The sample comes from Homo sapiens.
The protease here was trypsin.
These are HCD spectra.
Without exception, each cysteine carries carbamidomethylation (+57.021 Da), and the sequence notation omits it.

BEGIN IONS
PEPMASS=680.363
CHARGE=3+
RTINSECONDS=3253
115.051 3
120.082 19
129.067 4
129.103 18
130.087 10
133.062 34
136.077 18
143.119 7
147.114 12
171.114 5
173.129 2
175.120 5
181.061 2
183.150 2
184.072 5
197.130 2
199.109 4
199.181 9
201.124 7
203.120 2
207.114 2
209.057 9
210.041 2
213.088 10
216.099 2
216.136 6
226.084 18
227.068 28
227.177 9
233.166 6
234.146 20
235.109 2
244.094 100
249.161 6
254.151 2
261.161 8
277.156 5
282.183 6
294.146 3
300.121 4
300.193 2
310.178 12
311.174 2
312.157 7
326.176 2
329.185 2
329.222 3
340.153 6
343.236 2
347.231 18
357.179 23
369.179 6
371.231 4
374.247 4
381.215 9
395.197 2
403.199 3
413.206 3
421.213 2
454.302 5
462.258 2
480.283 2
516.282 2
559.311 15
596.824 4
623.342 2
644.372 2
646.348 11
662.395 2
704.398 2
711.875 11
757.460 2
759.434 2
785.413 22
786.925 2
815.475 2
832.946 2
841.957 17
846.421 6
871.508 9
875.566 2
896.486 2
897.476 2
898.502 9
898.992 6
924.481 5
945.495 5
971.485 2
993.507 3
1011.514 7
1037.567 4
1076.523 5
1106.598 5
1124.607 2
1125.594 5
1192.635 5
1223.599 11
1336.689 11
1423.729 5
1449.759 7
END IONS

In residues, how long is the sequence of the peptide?
Residue count: 18.

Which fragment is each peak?
b2: 244.09
b2-NH3: 227.07
b3: 357.18
y14++: 785.41
y2: 234.15
imm F: 120.08
imm Y: 136.08
y1-H2O: 129.10
b2-H2O: 226.08
y3: 347.23
y15++: 841.96
y5: 559.31
y1: 147.11
y13++: 711.88
y6: 646.35
y1-NH3: 130.09
internal PD: 213.09
internal II-CO: 199.18
internal II: 227.18
y16++: 898.50
internal IF: 261.16
internal LS: 201.12
internal YL-CO: 249.16
internal IF-CO: 233.17
y2-H2O: 216.14
b3-NH3: 340.15
y11: 1192.64
internal YL: 277.16
internal IIF: 374.25
y11++: 596.82
internal SPD: 300.12
y3-H2O: 329.22
internal LSPD: 413.21
internal PDL: 326.18
a2: 216.10
internal LS-CO: 173.13
y7: 759.43
a3: 329.19
y15-H2O++: 832.95
y4: 462.26
internal GYLS: 421.21

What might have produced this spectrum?
DQIIFMVGRGYLSPDLSK
Assignment confidence: very strong, 99%

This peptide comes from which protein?
Serine/threonine-protein kinase A-Raf (ARAF, P10398), residues 516 to 533 (shared; other genes: 1).